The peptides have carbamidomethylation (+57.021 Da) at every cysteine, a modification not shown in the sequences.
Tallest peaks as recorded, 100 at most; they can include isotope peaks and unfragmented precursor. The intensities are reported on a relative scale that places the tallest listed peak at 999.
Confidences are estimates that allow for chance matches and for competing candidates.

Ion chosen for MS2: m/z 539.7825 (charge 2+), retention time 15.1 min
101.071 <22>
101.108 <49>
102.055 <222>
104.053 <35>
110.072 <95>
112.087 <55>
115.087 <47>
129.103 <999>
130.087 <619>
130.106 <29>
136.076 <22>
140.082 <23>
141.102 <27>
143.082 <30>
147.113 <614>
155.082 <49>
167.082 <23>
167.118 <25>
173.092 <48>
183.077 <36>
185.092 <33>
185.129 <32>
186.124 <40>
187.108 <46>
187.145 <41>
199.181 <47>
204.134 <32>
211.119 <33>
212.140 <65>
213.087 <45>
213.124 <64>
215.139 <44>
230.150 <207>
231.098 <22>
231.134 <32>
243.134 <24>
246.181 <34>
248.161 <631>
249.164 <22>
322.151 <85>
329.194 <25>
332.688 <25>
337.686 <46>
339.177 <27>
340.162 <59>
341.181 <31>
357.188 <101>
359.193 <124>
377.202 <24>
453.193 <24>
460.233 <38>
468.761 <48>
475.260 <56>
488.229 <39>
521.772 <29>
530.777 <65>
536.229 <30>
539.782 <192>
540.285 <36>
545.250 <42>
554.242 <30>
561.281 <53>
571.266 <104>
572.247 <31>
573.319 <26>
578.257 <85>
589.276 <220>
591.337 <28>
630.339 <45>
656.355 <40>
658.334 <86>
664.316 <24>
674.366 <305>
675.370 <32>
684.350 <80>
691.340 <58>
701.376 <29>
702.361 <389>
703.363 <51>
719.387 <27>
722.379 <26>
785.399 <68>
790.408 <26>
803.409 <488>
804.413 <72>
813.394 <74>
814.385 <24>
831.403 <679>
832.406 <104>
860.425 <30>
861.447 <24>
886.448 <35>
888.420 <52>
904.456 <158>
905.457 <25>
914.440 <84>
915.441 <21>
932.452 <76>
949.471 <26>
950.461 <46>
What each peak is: 101.108: imm K | 102.055: a1 | 104.053: imm M | 112.087: imm R-NH3 | 129.103: y1-H2O | 130.087: y1-NH3 | 130.106: y1-H2O M+1 | 147.113: y1 | 173.092: a2 | 183.077: b2-H2O | 187.145: TL-CO internal | 213.087: ET-H2O internal | 215.139: TL internal | 230.150: y2-H2O | 231.098: ET internal | 231.134: y2-NH3 | 243.134: LE internal | 248.161: y2 | 249.164: y2 M+1 | 329.194: a3 | 339.177: b3-H2O | 340.162: b3-NH3 | 357.188: b3 | 359.193: y3-H2O | 377.202: y3 | 460.233: a4 | 475.260: y8++ | 488.229: b4 | 530.777: parent-H2O++ | 539.782: parent++ | 540.285: parent++ M+1 | 561.281: a5 | 571.266: b5-H2O | 572.247: b5-NH3 | 573.319: y5-H2O | 589.276: b5 | 591.337: y5 | 674.366: a6 | 675.370: a6 M+1 | 684.350: b6-H2O | 702.361: b6 | 703.363: b6 M+1 | 722.379: y6 | 803.409: a7 | 804.413: a7 M+1 | 813.394: b7-H2O | 814.385: b7-NH3 | 831.403: b7 | 832.406: b7 M+1 | 861.447: y7-NH3 | 904.456: a8 | 905.457: a8 M+1 | 914.440: b8-H2O | 915.441: b8-H2O M+1 | 932.452: b8
Suggested sequence: EARMTLETK, 99%
PTMs: none
Elemental formula: C44H79N13O16S
Error: +1.5 ppm
Share of listed intensity explained: 81%
Bonds covered: 7 of 8
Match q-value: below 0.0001
Source protein: MICOS complex subunit Mic60 (Immt, Q8CAQ8)
Position in protein: 726-734
Protein's organism: Mus musculus
Order not shown by the fragments: A2-R3

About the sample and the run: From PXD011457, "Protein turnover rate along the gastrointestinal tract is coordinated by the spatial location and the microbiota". In terms of species, the sample is from Mus musculus. The sample: fraction: SAX fraction pH 11. The sample was digested using trypsin. Ion dissociation was performed by HCD.